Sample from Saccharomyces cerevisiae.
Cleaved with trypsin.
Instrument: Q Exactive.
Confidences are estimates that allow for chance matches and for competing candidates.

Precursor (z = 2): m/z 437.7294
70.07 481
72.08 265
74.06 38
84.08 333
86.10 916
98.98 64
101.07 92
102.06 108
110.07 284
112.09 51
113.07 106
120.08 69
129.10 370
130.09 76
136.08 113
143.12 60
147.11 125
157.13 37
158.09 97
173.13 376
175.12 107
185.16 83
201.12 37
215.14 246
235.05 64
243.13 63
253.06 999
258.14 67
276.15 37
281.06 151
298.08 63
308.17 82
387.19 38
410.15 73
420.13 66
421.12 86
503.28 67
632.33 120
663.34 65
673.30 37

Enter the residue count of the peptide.
A total of 7 residues.

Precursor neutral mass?
Mass (neutral) 873.444 Da, computed as (m/z − 1.00728) × 2.

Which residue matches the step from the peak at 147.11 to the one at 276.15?
The spacing comes out at 129.04. That corresponds to glutamate (E), residue mass 129.04.

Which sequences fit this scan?
LEEVQEK 95%

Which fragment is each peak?
Imm-V 72.08, Imm-K-NH3 84.08, Imm-L/I 86.10, Imm-Q 101.07, Imm-E 102.06, y1-H2O 129.10, y1-NH3 130.09, y1 147.11, a2 215.14, b2 243.13, y2-H2O 258.14, y2 276.15, y3-NH3 387.19, y4 503.28, y5 632.33

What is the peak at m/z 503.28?
The peak at m/z 503.28 is the ion y4, which here means the last 4 residues (VQEK), charge 1+.

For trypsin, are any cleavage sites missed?
The peptide contains none.

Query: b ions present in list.
b2.